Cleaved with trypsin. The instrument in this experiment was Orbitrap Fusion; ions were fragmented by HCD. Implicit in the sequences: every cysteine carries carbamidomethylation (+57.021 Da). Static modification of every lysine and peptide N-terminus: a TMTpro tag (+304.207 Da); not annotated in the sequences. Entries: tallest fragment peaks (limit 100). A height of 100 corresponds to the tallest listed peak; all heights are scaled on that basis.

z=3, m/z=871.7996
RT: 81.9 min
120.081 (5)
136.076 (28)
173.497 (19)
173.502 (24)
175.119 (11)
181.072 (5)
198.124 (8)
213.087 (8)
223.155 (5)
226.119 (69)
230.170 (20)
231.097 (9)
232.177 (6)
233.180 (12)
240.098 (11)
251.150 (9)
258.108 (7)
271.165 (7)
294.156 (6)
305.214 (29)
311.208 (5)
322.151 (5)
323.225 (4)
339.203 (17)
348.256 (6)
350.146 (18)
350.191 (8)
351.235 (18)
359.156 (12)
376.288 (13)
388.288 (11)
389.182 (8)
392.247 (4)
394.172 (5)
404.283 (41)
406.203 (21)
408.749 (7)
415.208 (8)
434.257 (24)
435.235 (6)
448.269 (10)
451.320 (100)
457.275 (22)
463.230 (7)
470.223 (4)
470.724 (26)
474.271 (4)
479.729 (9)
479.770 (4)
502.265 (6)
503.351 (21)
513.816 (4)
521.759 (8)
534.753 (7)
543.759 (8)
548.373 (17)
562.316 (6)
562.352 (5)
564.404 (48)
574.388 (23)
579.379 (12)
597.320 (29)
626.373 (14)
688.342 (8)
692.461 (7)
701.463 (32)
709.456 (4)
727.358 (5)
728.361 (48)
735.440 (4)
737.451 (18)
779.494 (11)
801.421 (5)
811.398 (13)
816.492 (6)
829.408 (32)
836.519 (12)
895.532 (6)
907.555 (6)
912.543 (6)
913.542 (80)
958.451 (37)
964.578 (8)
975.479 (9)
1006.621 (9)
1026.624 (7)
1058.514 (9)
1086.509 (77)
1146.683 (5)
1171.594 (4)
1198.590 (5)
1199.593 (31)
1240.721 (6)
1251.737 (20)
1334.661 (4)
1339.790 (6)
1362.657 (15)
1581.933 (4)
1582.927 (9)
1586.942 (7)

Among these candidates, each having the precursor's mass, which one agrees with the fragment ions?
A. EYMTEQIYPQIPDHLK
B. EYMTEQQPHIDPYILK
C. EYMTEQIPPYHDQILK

Pick A, EYMTEQIYPQIPDHLK. The b and y ion matches total 20 for A, 8 for B and 9 for C.

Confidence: 99%
Assigned peaks: 136.076 [Imm-Y] | 198.124 [int. PQ-CO] | 213.087 [int. PD] | 223.155 [int. HL-CO] | 226.119 [int. PQ] | 231.097 [int. TE] | 240.098 [int. EQ-H2O] | 251.150 [int. HL] | 258.108 [int. EQ] | 305.214 [tag ion] | 339.203 [int. PQI] | 350.146 [int. PDH] | 351.235 [y3(2+)] | 359.156 [int. TEQ] | 389.182 [int. YPQ] | 408.749 [y4(2+)] | 434.257 [b1] | 448.269 [y5-H2O(2+)] | 451.320 [y1] | 457.275 [y5(2+)] | 463.230 [int. IPDH] | 502.265 [int. QIYP] | 513.816 [y6(2+)] | 564.404 [y2] | 597.320 [b2] | 626.373 [y8(2+)] | 688.342 [int. PQIPDH] | 701.463 [y3] | 728.361 [b3] | 811.398 [b4-H2O] | 816.492 [y4] | 829.408 [b4] | 895.532 [y5-H2O] | 913.542 [y5] | 958.451 [b5] | 1026.624 [y6] | 1058.514 [a6] | 1086.509 [b6] | 1171.594 [a7] | 1199.593 [b7] | 1251.737 [y8] | 1334.661 [a8] | 1362.657 [b8]